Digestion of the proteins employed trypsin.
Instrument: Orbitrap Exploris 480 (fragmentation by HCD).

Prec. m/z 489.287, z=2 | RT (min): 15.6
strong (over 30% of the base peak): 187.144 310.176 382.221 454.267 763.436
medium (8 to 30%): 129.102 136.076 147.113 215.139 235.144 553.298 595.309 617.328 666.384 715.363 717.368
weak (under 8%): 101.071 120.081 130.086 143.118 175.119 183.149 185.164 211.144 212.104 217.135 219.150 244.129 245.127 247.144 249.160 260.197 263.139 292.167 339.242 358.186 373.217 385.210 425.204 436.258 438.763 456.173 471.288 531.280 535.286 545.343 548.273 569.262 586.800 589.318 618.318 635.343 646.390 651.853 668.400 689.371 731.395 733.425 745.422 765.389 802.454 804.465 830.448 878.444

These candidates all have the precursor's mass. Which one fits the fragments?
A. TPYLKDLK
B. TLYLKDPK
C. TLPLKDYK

Result: C, TLPLKDYK. Totals of matched b and y ions: 3 for A, 5 for B and 10 for C.

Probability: 99%
Ions assigned: 129.102 = y1-H2O, 130.086 = y1-NH3, 136.076 = imm. Y, 147.113 = y1, 183.149 = int(LP-CO), 187.144 = a2, 211.144 = int(LP), 215.139 = b2, 244.129 = int(KD), 292.167 = y2-H2O, 310.176 = y2, 339.242 = int(PLK), 373.217 = y6-H2O²⁺, 382.221 = y6²⁺, 425.204 = y3, 438.763 = y7²⁺, 454.267 = int(PLKD), 535.286 = y4-H2O, 553.298 = y4, 617.328 = int(PLKDY), 666.384 = y5, 668.400 = b6, 745.422 = y6-H2O, 763.436 = y6